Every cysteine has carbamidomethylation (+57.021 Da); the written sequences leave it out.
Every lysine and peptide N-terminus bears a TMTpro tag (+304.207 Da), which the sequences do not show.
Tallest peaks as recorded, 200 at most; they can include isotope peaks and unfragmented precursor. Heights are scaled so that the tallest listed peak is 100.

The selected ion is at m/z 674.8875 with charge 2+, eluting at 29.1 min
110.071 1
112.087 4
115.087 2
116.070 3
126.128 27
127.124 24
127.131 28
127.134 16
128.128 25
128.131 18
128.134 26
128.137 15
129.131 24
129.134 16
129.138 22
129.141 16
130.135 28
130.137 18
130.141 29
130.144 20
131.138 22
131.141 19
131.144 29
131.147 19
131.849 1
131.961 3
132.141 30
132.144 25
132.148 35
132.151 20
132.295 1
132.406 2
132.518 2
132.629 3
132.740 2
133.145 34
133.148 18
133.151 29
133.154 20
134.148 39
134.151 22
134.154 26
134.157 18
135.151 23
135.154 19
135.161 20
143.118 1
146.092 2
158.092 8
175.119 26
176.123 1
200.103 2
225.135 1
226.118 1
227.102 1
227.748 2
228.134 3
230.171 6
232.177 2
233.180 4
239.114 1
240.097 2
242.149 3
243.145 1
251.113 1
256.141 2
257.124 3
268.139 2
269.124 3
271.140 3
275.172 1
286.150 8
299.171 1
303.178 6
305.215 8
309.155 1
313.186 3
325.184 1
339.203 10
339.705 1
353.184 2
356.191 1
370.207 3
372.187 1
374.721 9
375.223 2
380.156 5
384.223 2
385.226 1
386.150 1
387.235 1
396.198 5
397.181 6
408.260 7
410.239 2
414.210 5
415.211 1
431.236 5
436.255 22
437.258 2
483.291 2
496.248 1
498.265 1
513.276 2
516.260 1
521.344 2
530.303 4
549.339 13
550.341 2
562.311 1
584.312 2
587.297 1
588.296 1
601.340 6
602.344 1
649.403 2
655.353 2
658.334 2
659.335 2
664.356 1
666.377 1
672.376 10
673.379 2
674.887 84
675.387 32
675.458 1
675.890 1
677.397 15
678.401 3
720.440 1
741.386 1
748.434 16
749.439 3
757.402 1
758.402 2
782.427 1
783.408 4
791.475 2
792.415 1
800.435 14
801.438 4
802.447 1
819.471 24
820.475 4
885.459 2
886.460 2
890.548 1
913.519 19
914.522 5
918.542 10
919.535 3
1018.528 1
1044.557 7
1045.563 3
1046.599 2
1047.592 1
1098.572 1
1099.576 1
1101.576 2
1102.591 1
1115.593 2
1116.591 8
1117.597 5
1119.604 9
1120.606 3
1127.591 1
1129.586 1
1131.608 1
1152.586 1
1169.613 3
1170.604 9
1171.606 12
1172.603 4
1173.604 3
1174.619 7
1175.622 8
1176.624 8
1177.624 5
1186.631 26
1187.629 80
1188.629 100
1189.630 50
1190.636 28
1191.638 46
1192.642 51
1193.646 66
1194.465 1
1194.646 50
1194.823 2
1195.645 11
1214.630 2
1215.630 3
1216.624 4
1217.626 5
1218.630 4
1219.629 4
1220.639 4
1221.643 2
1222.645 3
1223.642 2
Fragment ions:
m/z 175.119: y1+
m/z 303.178: y2+
m/z 431.236: y3+
m/z 530.303: y4+
m/z 601.340: y5+
m/z 672.376: y6+
m/z 800.435: y7+
m/z 913.519: y8+
m/z 436.255: b1+
m/z 549.339: b2+
m/z 677.397: b3+
m/z 748.434: b4+
m/z 819.471: b5+
m/z 918.542: b6+
m/z 1046.599: b7+
m/z 158.092: y1-NH3+
m/z 286.150: y2-NH3+
m/z 414.210: y3-NH3+
m/z 513.276: y4-NH3+
m/z 584.312: y5-NH3+
m/z 655.353: y6-NH3+
m/z 783.408: y7-NH3+
m/z 408.260: a1+
m/z 521.344: a2+
m/z 649.403: a3+
m/z 720.440: a4+
m/z 791.475: a5+
m/z 890.548: a6+
m/z 666.377: precursor-NH3++
m/z 674.887: precursor++
m/z 242.149: AAV internal
m/z 271.140: QAA internal
m/z 299.171: AVQ internal
m/z 313.186: IQA internal
m/z 356.191: VQQ internal
m/z 370.207: QAAV internal
m/z 384.223: IQAA internal
m/z 112.087: Imm-R-NH3
m/z 305.215: intact tag
m/z 126.128: reporter
m/z 127.124: reporter
m/z 127.131: reporter
m/z 127.134: reporter
m/z 128.128: reporter
m/z 128.131: reporter
m/z 128.134: reporter
m/z 128.137: reporter
m/z 129.131: reporter
m/z 129.134: reporter
m/z 129.138: reporter
m/z 129.141: reporter
m/z 130.135: reporter
m/z 130.137: reporter
m/z 130.141: reporter
m/z 130.144: reporter
m/z 131.138: reporter
m/z 131.141: reporter
m/z 131.144: reporter
m/z 131.147: reporter
m/z 132.141: reporter
m/z 132.144: reporter
m/z 132.148: reporter
m/z 132.151: reporter
m/z 133.145: reporter
m/z 133.148: reporter
m/z 133.151: reporter
m/z 133.154: reporter
m/z 134.148: reporter
m/z 134.151: reporter
m/z 134.154: reporter
m/z 134.157: reporter
m/z 135.151: reporter
m/z 135.154: reporter
m/z 135.161: reporter
m/z 176.123: y1+ iso1
m/z 385.226: IQAA internal iso1
m/z 415.211: y3-NH3+ iso1
m/z 437.258: b1+ iso1
m/z 550.341: b2+ iso1
m/z 602.344: y5+ iso1
m/z 673.379: y6+ iso1
m/z 675.387: precursor++ iso1
m/z 675.890: precursor++ iso2
m/z 678.401: b3+ iso1
m/z 749.439: b4+ iso1
m/z 801.438: y7+ iso1
m/z 802.447: y7+ iso2
m/z 820.475: b5+ iso1
m/z 914.522: y8+ iso1
Best hit: MIQAAVQQR
How sure: 0.99
Modified residues: only the fixed ones
Precursor error: -1.0 ppm
Intensity explained: 61%
Cleavages seen: 8 of 8
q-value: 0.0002
From protein: Sedoheptulokinase (SHPK, Q9UHJ6)
Protein positions: 354-362
Species: Homo sapiens
Observed mass: 1347.760 Da

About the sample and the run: Species of origin: Homo sapiens. Recorded for this sample: material: cells. Digestion was done with trypsin. Spectra were acquired by HCD fragmentation.